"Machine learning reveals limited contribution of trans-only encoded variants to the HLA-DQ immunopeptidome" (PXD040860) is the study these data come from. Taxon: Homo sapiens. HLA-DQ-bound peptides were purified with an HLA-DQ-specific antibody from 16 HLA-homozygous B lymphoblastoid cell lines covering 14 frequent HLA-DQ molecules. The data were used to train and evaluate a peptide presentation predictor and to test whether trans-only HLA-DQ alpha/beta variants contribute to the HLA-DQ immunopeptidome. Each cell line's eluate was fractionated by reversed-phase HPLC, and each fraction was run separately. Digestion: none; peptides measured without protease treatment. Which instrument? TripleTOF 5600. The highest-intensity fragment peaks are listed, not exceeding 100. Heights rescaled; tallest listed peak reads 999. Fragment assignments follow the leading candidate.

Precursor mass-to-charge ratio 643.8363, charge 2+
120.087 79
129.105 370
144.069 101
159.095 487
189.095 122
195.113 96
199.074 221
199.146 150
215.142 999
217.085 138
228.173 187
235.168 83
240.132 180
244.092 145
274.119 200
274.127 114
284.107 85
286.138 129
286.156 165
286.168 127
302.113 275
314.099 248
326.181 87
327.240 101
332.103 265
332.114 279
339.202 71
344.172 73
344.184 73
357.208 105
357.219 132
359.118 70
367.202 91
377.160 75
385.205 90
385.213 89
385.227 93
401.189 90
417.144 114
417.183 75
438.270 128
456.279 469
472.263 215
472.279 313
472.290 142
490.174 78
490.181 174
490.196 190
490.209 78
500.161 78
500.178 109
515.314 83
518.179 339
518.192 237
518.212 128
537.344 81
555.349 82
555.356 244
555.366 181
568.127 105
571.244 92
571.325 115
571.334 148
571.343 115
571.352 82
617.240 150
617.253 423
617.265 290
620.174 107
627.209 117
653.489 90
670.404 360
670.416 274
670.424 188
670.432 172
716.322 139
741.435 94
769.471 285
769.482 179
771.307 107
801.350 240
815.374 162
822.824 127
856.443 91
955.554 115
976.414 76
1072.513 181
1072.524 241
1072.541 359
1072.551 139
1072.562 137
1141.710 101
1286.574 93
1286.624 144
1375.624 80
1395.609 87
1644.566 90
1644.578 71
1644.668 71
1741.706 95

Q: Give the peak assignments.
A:
215.142	y2+
344.184	y3+
472.279	y4+
571.343	y5+
670.416	y6+
769.482	y7+
955.554	y8+
217.085	b2+
332.114	b3+
518.192	b4+
617.253	b5+
716.322	b6+
1072.524	b9+
199.074	b2-H2O+
314.099	b3-H2O+
500.178	b4-H2O+
490.196	a4+
327.240	int. VVK
385.227	int. WVV

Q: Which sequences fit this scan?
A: DTDWVVVKEPV
Conf.: 0.99

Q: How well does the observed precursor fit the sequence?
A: theoretical_mz=643.8350; error=+2.0 ppm.